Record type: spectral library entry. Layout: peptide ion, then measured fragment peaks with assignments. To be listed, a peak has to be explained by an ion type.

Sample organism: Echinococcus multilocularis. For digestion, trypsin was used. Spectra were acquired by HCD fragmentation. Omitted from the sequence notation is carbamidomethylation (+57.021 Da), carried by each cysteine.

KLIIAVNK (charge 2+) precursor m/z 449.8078
72.082 [239] (immonium V)
84.081 [900] (immonium K-NH3)
86.097 [603] (immonium L/I)
87.056 [56] (immonium N)
101.108 [64] (a1+)
129.102 [999] (y1-H2O+)
130.087 [103] (y1-NH3+)
147.113 [186] (y1+)
224.176 [47] (b2-H2O+)
225.159 [70] (b2-NH3+)
242.186 [45] (b2+)
243.146 [32] (y2-H2O+)
244.129 [72] (y2-NH3+)
261.156 [251] (y2+)
284.198 [33] (internal-IAV)
298.213 [97] (internal-IIA)
337.260 [33] (b3-H2O+)
340.259 [34] (internal-LII)
355.271 [25] (b3+)
360.225 [69] (y3+)
397.283 [37] (internal-IIAV)
411.300 [37] (internal-LIIA)
431.264 [98] (y4+)
440.358 [22] (a4+)
441.297 [25] (parent-NH3++)
468.352 [34] (b4+)
544.351 [96] (y5+)
657.431 [134] (y6+)
770.510 [44] (y7+)
Estimated probability: 99%

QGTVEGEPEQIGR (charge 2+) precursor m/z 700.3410
101.072 [118] (a1+)
158.092 [131] (a2+)
168.077 [151] (b2-H2O+)
169.061 [100] (b2-NH3+)
173.128 [148] (internal-TV-CO)
175.119 [497] (y1+)
186.087 [248] (b2+)
201.123 [111] (internal-TV)
229.118 [104] (internal-VE)
232.141 [228] (y2+)
269.125 [301] (b3-H2O+)
270.108 [187] (b3-NH3+)
287.135 [216] (b3+)
345.225 [106] (y3+)
355.159 [134] (internal-PEQ)
368.194 [118] (b4-H2O+)
369.176 [207] (b4-NH3+)
473.286 [133] (y4+)
497.234 [97] (b5-H2O+)
683.306 [81] (b7-H2O+)
691.336 [543] (parent-H2O++)
885.442 [999] (y8+)
996.467 [160] (y9-H2O+)
1014.484 [752] (y9+)
1113.551 [212] (y10+)
1214.603 [126] (y11+)
Estimated probability: 99%

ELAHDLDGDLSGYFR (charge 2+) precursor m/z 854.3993
120.081 [430] (immonium F)
136.076 [276] (immonium Y)
175.119 [359] (y1+)
181.109 [231] (internal-AH-CO)
209.104 [358] (internal-AH)
215.139 [410] (a2+)
243.133 [212] (b2+)
253.093 [491] (internal-HD)
305.162 [83] (y2-NH3+)
322.188 [88] (y2+)
324.130 [293] (internal-AHD)
423.234 [167] (a4+)
433.219 [173] (b4-H2O+)
451.229 [159] (b4+)
481.200 [124] (internal-HDLD)
542.273 [142] (y4+)
548.247 [405] (b5-H2O+)
566.257 [235] (b5+)
629.304 [203] (y5+)
679.346 [103] (b6+)
688.820 [104] (y12-H2O++)
697.821 [685] (y12++)
733.342 [148] (y13++)
742.387 [719] (y6+)
776.360 [129] (b7-H2O+)
794.363 [82] (b7+)
845.398 [388] (parent-H2O++)
857.412 [115] (y7+)
914.436 [785] (y8+)
1029.464 [644] (y9+)
1142.545 [761] (y10+)
1257.574 [999] (y11+)
1394.626 [158] (y12+)
1465.670 [85] (y13+)
Estimated probability: 99%

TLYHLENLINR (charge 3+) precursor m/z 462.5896
102.055 [40] (immonium E)
110.072 [447] (immonium H)
136.076 [146] (immonium Y)
158.092 [45] (y1-NH3+)
175.119 [264] (y1+)
187.144 [999] (a2+)
215.140 [91] (b2+)
223.155 [80] (internal-HL-CO)
226.082 [47] (internal-EN-H2O)
244.093 [67] (internal-EN)
251.150 [130] (internal-HL)
272.135 [154] (y2-NH3+)
273.134 [144] (internal-YH-CO)
289.162 [244] (y2+)
301.129 [510] (internal-YH)
357.177 [71] (internal-LEN)
385.221 [48] (y3-NH3+)
402.246 [368] (y3+)
414.213 [191] (internal-LYH)
487.269 [33] (a4+)
494.233 [40] (internal-HLEN)
496.271 [72] (y8-NH3++)
504.781 [213] (y8++)
515.256 [59] (b4+)
515.332 [103] (y4+)
543.257 [38] (internal-YHLE)
586.316 [67] (y9++)
628.343 [51] (b5+)
629.376 [167] (y5+)
741.392 [50] (y6-NH3+)
757.385 [38] (b6+)
758.415 [243] (y6+)
854.479 [86] (y7-NH3+)
871.503 [449] (y7+)
Estimated probability: 99%

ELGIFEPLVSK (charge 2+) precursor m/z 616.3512
86.097 [999] (immonium L/I)
102.055 [83] (a1+)
120.081 [274] (immonium F)
129.103 [163] (y1-H2O+)
130.086 [66] (y1-NH3+)
143.118 [499] (internal-LG-CO)
147.112 [100] (y1+)
171.112 [57] (internal-LG)
183.149 [125] (internal-PL-CO)
211.144 [310] (internal-PL)
215.139 [845] (a2+)
225.123 [462] (b2-H2O+)
233.164 [51] (internal-IF-CO)
234.145 [239] (y2+)
243.134 [126] (b2+)
249.123 [66] (internal-FE-CO)
261.159 [32] (internal-IF)
277.118 [200] (internal-FE)
282.145 [71] (b3-H2O+)
300.155 [197] (b3+)
310.212 [217] (internal-PLV)
318.180 [61] (internal-GIF)
333.214 [175] (y3+)
374.170 [70] (internal-FEP)
395.228 [61] (b4-H2O+)
397.245 [79] (internal-PLVS)
439.254 [34] (internal-EPLV)
447.220 [36] (internal-GIFE)
487.255 [101] (internal-IFEP)
525.334 [59] (y5-H2O+)
543.350 [804] (y5+)
654.384 [124] (y6-H2O+)
672.388 [102] (y6+)
819.460 [406] (y7+)
989.561 [173] (y9+)
Estimated probability: 99%